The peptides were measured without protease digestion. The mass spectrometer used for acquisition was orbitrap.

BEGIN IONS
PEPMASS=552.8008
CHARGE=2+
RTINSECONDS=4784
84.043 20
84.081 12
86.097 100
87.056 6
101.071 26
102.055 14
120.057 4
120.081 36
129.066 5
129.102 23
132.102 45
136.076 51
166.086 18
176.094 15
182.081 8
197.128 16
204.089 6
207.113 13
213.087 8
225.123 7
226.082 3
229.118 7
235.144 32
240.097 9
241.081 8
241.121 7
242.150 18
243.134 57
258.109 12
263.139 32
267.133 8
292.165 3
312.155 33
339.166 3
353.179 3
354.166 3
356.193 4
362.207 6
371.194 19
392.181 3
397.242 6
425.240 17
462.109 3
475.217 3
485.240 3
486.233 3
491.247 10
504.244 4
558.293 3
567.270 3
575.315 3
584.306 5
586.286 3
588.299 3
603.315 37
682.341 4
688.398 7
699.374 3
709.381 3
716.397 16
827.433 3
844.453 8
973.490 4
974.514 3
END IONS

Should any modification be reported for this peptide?
No reportable modification.

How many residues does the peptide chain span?
It has 9 residues.

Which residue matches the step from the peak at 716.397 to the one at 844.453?
Subtraction gives 128.056, which matches the residue mass of glutamine (Q) (128.059).

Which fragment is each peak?
132.10  y1+
292.17  b2+
504.24  b4+
603.32  b5+
716.40  b6+
844.45  b7+
973.49  b8+
243.13  y2-H2O+
371.19  y3-H2O+
486.23  b4-H2O+
586.29  b5-NH3+
699.37  b6-NH3+
827.43  b7-NH3+
575.32  a5+
688.40  a6+
213.09  PD internal
240.10  QE-H2O internal
242.15  IQ internal
258.11  QE internal
312.16  PDV internal
425.24  PDVI internal
475.22  YPDV internal
682.34  PDVIQE internal
84.04  imm(E-H2O)
84.08  imm(K-NH3)
86.10  imm(L/I)
101.07  imm(Q)
102.06  imm(E)
136.08  imm(Y)

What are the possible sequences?
#1 KYPDVIQEL	99%